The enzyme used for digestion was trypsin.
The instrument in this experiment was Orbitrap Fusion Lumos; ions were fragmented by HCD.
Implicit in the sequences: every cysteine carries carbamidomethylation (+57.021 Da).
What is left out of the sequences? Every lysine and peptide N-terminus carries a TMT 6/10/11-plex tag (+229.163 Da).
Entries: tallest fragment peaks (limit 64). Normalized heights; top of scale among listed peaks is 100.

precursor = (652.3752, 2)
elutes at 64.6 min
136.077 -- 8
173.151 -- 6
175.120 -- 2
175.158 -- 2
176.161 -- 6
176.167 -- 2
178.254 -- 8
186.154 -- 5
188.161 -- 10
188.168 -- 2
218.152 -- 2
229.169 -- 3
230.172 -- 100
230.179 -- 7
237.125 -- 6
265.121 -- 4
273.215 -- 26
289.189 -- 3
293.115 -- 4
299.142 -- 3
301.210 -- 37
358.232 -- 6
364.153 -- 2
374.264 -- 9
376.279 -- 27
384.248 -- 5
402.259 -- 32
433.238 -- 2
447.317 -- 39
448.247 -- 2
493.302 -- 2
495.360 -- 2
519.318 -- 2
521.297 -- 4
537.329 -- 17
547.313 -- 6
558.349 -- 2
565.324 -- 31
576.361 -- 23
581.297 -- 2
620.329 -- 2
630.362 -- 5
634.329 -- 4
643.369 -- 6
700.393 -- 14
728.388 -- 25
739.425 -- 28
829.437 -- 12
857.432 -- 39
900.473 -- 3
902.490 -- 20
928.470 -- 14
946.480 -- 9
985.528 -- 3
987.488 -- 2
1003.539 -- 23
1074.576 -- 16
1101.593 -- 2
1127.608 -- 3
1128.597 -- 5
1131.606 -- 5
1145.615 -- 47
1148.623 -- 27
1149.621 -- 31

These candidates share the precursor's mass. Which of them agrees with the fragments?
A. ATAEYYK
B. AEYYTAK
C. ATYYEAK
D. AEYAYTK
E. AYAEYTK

ATYYEAK, choice C. How many b and y ions does each candidate match? 6 for A, 6 for B, 12 for C, 4 for D and 4 for E.

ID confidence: very strong, 99%
What each peak is:
y1	376.279
y2	447.317
y3	576.361
y4	739.425
y5	902.490
y6	1003.539
b1	301.210
b2	402.259
b3	565.324
b4	728.388
b5	857.432
b6	928.470
y3-H2O	558.349
y6-H2O	985.528
b2-H2O	384.248
b3-H2O	547.313
a1	273.215
a2	374.264
a3	537.329
a4	700.393
a5	829.437
a6	900.473
p-H2O++	643.369
TY-CO internal	237.125
TY internal	265.121
YE internal	293.115
YEA internal	364.153
immonium Y	136.077
tag ion	230.172